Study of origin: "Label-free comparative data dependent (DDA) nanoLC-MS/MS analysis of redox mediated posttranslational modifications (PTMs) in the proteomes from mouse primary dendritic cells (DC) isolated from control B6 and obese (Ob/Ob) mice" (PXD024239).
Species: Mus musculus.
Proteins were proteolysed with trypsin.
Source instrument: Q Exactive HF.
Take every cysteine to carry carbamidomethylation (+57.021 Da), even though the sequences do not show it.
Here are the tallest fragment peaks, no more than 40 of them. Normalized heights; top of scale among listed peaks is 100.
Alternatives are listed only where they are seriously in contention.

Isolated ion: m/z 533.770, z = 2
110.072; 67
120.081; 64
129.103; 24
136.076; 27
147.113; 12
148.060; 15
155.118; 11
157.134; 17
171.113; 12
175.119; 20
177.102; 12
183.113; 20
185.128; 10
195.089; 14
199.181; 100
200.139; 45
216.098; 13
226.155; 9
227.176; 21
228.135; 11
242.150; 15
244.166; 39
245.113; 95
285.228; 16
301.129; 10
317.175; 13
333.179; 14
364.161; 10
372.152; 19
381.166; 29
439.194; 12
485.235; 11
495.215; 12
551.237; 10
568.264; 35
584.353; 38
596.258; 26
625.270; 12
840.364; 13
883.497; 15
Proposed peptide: ILTNWGHPE - confident
Formula: C49H71N13O14 | Calculated mass: 1065.5243 Da | Matched intensity: 39% | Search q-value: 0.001 | Neutral mass: 1065.525 Da | Stretches of unproven order: T3-N4, G6-H7
Annotation: 199.181 = a2; 245.113 = y2; 110.072 = imm H; 381.166 = WGH internal; 227.176 = b2; 148.060 = y1; 840.364 = y7; 439.194 = y4; 625.270 = y5; 364.161 = y3-H2O